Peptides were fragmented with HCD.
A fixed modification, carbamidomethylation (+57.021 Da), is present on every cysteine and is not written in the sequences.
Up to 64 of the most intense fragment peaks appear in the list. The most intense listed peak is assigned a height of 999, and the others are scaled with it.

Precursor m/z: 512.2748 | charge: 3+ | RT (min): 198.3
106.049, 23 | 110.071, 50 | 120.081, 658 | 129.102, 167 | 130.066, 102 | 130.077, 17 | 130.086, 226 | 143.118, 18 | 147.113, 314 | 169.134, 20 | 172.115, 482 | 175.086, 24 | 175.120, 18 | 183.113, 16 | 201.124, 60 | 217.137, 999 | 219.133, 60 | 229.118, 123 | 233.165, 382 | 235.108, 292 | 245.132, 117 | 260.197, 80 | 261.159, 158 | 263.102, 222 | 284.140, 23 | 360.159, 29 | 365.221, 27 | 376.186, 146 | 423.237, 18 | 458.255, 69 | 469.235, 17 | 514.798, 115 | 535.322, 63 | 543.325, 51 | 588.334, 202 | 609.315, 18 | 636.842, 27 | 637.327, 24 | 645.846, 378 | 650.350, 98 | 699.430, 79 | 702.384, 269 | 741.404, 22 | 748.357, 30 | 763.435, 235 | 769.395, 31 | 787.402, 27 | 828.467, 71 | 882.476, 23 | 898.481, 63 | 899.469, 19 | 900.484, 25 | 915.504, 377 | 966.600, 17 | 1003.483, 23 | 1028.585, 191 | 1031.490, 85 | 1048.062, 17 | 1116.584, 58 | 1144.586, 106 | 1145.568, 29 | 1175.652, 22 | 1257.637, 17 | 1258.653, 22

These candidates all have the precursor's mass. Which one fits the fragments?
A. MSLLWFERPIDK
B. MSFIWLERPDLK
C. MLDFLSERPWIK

The answer is C. Matching b and y ions: 2 for A, 3 for B and 15 for C.

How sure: 0.99
What each peak is: immonium F = 120.081; y1-H2O = 129.102; y1-NH3 = 130.086; y1 = 147.113; int LS-H2O = 183.113; int LS = 201.124; a2 = 217.137; int LD = 229.118; int FL-CO = 233.165; int DF-CO = 235.108; b2 = 245.132; y2 = 260.197; int FL = 261.159; int DF = 263.102; int PW = 284.140; b3 = 360.159; int LDF = 376.186; y7(2+) = 458.255; y8(2+) = 514.798; y4 = 543.325; y9(2+) = 588.334; y10-H2O(2+) = 636.842; y10-NH3(2+) = 637.327; y10(2+) = 645.846; y5 = 699.430; y11(2+) = 702.384; y6 = 828.467; y7-NH3 = 898.481; y7 = 915.504; y8 = 1028.585; y9 = 1175.652